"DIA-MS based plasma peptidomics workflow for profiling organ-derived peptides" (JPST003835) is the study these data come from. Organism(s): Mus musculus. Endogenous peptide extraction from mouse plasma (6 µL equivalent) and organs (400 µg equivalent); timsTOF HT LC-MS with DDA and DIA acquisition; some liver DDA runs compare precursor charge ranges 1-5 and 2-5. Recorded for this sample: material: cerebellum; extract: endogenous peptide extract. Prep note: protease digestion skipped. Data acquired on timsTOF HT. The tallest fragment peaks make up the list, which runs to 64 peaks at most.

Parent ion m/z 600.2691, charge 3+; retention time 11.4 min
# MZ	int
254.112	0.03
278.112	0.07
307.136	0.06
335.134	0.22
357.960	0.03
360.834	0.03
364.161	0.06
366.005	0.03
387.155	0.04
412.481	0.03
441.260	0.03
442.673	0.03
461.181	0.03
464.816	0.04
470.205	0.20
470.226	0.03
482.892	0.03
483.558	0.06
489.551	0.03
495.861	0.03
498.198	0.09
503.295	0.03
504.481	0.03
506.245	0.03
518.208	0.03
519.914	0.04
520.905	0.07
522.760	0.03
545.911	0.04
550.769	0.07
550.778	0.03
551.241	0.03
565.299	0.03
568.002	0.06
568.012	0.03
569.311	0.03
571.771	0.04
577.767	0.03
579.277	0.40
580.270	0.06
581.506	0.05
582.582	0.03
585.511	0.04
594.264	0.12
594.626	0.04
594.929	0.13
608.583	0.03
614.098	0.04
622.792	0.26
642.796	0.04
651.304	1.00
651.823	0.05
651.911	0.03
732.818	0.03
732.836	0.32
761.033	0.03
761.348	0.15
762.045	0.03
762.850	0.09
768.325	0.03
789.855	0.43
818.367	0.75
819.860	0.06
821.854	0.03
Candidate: YGGGYGSGGGSGGYGSRRF
Chance of being right: 90%
PTMs: none; Molecular formula: C77H107N25O26; Precursor error: +2.0 ppm
Explained peaks: {"y14²⁺": 651.304, "y18²⁺": 818.367, "y17²⁺": 789.855, "y12²⁺": 579.277, "y15²⁺": 732.836, "y13²⁺": 622.792, "b4": 335.134, "a5": 470.205, "y16²⁺": 761.348, "prec-H2O³⁺": 594.264, "b5": 498.198, "b3": 278.112, "y11²⁺": 550.769, "y14-NH3²⁺": 642.796, "y18³⁺": 545.911}